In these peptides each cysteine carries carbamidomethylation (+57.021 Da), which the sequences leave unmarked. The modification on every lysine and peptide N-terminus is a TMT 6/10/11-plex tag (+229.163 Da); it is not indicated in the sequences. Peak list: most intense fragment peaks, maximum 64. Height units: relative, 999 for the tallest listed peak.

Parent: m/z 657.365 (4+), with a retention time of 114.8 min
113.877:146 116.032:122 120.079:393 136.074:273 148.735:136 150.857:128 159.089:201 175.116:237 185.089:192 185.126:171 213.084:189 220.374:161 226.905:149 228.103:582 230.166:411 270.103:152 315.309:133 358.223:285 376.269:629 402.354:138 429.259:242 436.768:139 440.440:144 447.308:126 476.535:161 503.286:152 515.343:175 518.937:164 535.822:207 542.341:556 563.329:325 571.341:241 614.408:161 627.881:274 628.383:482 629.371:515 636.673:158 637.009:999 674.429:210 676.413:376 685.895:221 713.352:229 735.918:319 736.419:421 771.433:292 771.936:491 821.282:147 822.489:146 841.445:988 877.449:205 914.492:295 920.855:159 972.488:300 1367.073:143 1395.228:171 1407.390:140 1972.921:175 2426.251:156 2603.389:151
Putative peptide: QALSPDMLATDLAYYLVRK (confident)
Elemental formula: C114[13C]8H198N26[15N]2O33S
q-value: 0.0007
Neutral mass: 2625.431 Da
Residues the ladder does not order: P5-D6, T10-D11, Y14-R18
Assigned peaks:
imm(Y) 136.074
tag ion 230.166
b_1 358.223
y_1 376.269
b_2 429.259
y_2-17 515.343
y_6^2 535.822
b_3 542.341
y_7^2 571.341
y_3-17 614.408
y_8^2 627.881
b_4 629.371
y_10^2 735.918
y_10^2+i 736.419
y_11^2 771.433
y_11^2+i 771.936
b_6 841.445
b_7 972.488

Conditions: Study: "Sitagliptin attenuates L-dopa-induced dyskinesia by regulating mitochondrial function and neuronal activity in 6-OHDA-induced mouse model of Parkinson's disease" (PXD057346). This one is from Mus musculus. Recorded for this sample: run type: fraction series; material: striatum; mixed conditions: vehicle + L-dopa and sitagliptin + L-dopa; fraction: fraction 01. The protease used was trypsin. Acquired on Orbitrap Exploris 240 with HCD.